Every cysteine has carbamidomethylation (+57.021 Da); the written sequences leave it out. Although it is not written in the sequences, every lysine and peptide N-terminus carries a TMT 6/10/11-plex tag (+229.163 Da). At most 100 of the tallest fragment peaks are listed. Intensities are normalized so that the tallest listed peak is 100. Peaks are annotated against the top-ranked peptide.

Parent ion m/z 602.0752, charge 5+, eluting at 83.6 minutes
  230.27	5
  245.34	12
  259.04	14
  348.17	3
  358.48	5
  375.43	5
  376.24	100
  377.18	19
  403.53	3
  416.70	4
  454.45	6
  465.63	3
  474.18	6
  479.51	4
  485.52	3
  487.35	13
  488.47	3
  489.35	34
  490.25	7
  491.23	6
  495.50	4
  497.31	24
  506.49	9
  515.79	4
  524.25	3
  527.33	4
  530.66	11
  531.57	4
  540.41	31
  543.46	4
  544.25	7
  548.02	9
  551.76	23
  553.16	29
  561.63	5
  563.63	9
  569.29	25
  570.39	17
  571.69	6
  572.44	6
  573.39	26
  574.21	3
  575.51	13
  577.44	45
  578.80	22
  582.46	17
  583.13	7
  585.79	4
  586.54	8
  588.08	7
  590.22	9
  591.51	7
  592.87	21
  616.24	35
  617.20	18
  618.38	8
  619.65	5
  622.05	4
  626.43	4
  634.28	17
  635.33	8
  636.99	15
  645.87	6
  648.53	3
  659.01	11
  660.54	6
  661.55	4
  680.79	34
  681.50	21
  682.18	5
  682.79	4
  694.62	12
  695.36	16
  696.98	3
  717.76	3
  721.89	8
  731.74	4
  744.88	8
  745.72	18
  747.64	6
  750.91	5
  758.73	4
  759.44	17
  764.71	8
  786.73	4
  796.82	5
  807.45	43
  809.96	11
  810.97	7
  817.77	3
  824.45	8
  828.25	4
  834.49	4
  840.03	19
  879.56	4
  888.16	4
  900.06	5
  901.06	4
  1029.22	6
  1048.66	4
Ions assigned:
mz,ion
376.24,y1
489.35,y2
245.34,y2^2
694.62,y9^2
759.44,y10^2
487.35,b5^2
551.76,b6^2
680.79,b8^2
745.72,b9^2
809.96,b10^2
616.24,b7^2 or a2
582.46,p-H3PO4^5
377.18,y1 M+1
490.25,y2 M+1
Possible peptides:
1. KGAEEEEEEEDDDS[+79.9663]EEEIK, 0.99
Modified residues: phosphorylation on S14 | Molecular formula: C112[13C]12H196N24[15N]3O56P | Calculated mass: 3005.3370 Da | Backbone bonds with an ion: 7 of 18 | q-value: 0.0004 | Source protein: Dematin (Dmtn, Q9WV69) | Taxon: Mus musculus | Neutral mass: 3005.340 Da | Order not shown by the fragments: K1-E5, D11-E17

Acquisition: Material from Mus musculus was analysed. Sample conditions: material: striatum; treatment: L-DOPA; extract: phosphopeptide enrichment (Fe-NTA). The proteins had been digested by trypsin. Note that the data were acquired on Orbitrap Fusion with CID fragmentation. Expect fragment mass errors of up to 0.5 m/z.